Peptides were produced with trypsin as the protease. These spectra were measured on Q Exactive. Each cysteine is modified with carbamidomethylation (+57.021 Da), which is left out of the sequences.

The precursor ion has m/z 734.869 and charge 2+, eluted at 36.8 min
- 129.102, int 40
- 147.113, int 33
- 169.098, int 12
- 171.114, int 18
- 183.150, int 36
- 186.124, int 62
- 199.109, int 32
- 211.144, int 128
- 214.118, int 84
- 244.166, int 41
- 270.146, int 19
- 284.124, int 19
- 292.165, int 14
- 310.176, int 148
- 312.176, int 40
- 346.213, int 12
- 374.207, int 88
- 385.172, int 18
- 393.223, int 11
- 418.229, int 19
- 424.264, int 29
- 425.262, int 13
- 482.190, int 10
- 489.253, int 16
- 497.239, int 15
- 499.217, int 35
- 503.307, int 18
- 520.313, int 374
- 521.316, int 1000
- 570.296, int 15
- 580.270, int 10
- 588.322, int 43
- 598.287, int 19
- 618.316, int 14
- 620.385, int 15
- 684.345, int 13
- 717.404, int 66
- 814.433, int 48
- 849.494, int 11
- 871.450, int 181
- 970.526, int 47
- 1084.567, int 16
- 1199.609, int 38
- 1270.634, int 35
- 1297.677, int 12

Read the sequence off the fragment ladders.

The precursor m/z of 734.869 at charge 2+ translates to a neutral mass of 1467.723 Da.

y series, read from the C-terminus, beginning at water plus a proton (19.018):
y1 147.113: +128.095 = K
y2 244.166: +97.053 = P
y4 418.229: +174.063 = a gap consistent with S + S
y6 618.316: +200.087 = a mass that would fit A + E
y8 814.433: +196.117 = a mass that would fit P + V
y9 871.450: +57.017 = G
y10 970.526: +99.076 = V
y11 1084.567: +114.041 = N
y12 1199.609: +115.042 = D
y13 1270.634: +71.025 = A
Step from the final y ion to the whole peptide (MH+): 198.10 = a mass that would fit P + T

Reading from the N-terminal end, the b series starts at a proton (1.007):
b2 199.109: +198.102 = a mass that would fit P + T
b3 270.146: +71.037 = A
b4 385.172: +115.026 = D
b5 499.217: +114.045 = N
b6 598.287: +99.070 = V

Result: (198.102 Da)ADNVG(196.117 Da)(200.087 Da)(174.063 Da)PK, incomplete where a mass is shown.

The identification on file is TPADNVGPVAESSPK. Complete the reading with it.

198.102 = TP (calculated 198.100)
196.117 = PV (calculated 196.121)
200.087 = AE (calculated 200.080)
174.063 = SS (calculated 174.064)
The peptide's calculated mass is 1467.721 Da.

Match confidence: confident
What each peak is: y1 = 147.113, y2 = 244.166, y4 = 418.229, y6 = 618.316, y8 = 814.433, y9 = 871.450, y10 = 970.526, y11 = 1084.567, y12 = 1199.609, y13 = 1270.634, y14²⁺ = 684.345, b2 = 199.109, b3 = 270.146, b4 = 385.172, b5 = 499.217, b6 = 598.287, y1-H2O = 129.102, b5-NH3 = 482.190, b6-H2O = 580.270, a2 = 171.114, PAD internal = 284.124, PADNV internal = 497.239